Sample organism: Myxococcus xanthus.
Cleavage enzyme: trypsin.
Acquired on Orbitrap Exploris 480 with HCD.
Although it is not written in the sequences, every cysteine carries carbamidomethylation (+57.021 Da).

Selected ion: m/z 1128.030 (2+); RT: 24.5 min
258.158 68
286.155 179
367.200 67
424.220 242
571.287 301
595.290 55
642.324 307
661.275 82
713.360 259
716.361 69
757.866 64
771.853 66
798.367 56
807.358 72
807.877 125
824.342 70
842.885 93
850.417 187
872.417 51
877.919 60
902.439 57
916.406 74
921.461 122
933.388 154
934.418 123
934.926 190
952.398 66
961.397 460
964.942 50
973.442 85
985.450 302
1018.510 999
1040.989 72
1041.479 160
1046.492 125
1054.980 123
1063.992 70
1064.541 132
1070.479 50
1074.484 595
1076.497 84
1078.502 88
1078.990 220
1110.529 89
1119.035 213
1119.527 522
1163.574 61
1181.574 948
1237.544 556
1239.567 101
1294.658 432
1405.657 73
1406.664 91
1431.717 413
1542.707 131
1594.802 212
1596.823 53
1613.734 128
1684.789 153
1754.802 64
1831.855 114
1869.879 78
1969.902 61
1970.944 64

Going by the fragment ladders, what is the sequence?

The neutral mass of the precursor (m/z 1128.030, 2+) is 2254.045 Da.

The y series goes from the C-terminus, and its starting value is water plus a proton (19.018):
y(n) 367.200: +348.182 = a gap (residues unknown)
y(n) 424.220: +57.020 = G
y(n) 571.287: +147.067 = F
y(n) 642.324: +71.037 = A
y(n) 713.360: +71.036 = A
y(n) 850.417: +137.057 = H
y(n) 921.461: +71.044 = A
y(n) 1018.510: +97.049 = P
y(n) 1181.574: +163.064 = Y
y(n) 1294.658: +113.084 = L/I
y(n) 1431.717: +137.059 = H
y(n) 1754.802: +323.085 = possibly C(+57.02) + Y (order not shown)
y(n) 1969.902: +215.100 = possibly N + T, or Q + S (order not shown)
MH+ minus the last y ion: 285.15 = possibly E + R, or V + W (order not shown)

In the b series, reading runs from the N-terminus and begins at a proton (1.007):
b2 286.155: +285.148 = possibly E + R, or V + W (order not shown)
b(n) 661.275: +375.120 = a gap (residues unknown)
b(n) 824.342: +163.067 = Y
b(n) 961.397: +137.055 = H
b(n) 1074.484: +113.087 = L/I
b(n) 1237.544: +163.060 = Y
b(n) 1542.707: +305.163 = a gap (residues unknown)
b(n) 1613.734: +71.027 = A
b(n) 1684.789: +71.055 = A
b(n) 1831.855: +147.066 = F

Across the two ladders, b 661.275 to the complement of y 1754.802: 160.02 = C(+57.02)

Reading, N- to C-terminus: [285.148 Da][215.100 Da]CYHLYPAHAAFG[348.182 Da] (unresolved stretches are given as masses). Read L as L or I.

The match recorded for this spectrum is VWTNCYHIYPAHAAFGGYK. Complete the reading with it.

285.148 Da is VW, whose residues add up to 285.148.
215.100 Da is TN, whose residues add up to 215.091.
348.182 Da is GYK, whose residues add up to 348.180.
Total: 2254.042 Da calculated, 2254.045 Da from the precursor.

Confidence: 99%
Assigned peaks: a2 at 258.158, b2 at 286.155, y3 at 367.200, y4 at 424.220, y5 at 571.287, y6 at 642.324, b5 at 661.275, y7 at 713.360, y13++ at 716.361, b12++ at 771.853, b13-H2O++ at 798.367, b13++ at 807.358, b6 at 824.342, b14++ at 842.885, y8 at 850.417, y15++ at 877.919, b15++ at 916.406, y9 at 921.461, y16++ at 934.926, b7 at 961.397, b17-NH3++ at 964.942, b17++ at 973.442, y17++ at 985.450, y10 at 1018.510, a8 at 1046.492, b18++ at 1054.980, b8 at 1074.484, y18++ at 1078.502, precursor-H2O++ at 1119.035, precursor-NH3++ at 1119.527, y11 at 1181.574, b9 at 1237.544, y12 at 1294.658, b11 at 1405.657, b11 13C at 1406.664, y13 at 1431.717, b12 at 1542.707, y14 at 1594.802, b13 at 1613.734, b14 at 1684.789, y15 at 1754.802, b15 at 1831.855, y17 at 1969.902